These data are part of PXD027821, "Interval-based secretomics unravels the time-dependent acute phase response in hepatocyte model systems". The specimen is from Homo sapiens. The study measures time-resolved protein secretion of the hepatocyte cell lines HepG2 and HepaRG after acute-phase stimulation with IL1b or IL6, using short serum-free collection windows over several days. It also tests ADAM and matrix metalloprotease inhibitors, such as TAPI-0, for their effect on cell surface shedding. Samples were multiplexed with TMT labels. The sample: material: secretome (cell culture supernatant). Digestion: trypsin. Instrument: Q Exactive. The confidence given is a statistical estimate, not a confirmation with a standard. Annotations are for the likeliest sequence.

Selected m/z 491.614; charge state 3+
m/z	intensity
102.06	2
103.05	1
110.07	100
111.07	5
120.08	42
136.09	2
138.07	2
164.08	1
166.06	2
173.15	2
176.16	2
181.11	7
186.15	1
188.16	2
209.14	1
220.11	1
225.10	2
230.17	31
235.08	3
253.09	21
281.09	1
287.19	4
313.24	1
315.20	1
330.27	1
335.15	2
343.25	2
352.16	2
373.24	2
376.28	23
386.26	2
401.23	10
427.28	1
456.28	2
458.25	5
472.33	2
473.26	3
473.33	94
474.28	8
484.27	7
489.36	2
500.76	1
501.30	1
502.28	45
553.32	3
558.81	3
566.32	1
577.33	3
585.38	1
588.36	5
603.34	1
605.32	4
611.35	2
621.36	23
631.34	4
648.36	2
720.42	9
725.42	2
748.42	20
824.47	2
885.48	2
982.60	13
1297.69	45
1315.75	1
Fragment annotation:
y1 +K[+229.1629]: 376.28
y2 +P: 473.33
y3 +D: 588.36
y4 +H: 725.42
b1 +[+229.1629]-G: 287.19
b2 +N: 401.23
b3 +T: 502.28
b5 +FV: 748.42
b6 +H: 885.48
b7²⁺ +D: 500.76
b3-H2O: 484.27
b4-H2O: 631.34
a2: 373.24
a3: 474.28
a5: 720.42
int HD-CO: 225.10
int HD: 253.09
int VHD: 352.16
imm H: 110.07
imm F: 120.08
tag ion: 230.17
imm H+i: 111.07
Matches:
#1 [+229.1629]-GNTFVHDPK[+229.1629]	0.99
Modifications: a TMT 6/10/11-plex tag on the N-terminus and a TMT 6/10/11-plex tag on K9; Chemical formula: C61[13C]8H107N15[15N]2O18; Backbone bonds with an ion: 7 of 8; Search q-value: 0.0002; Species: Homo sapiens; Order not fixed by the main ion series: F4-V5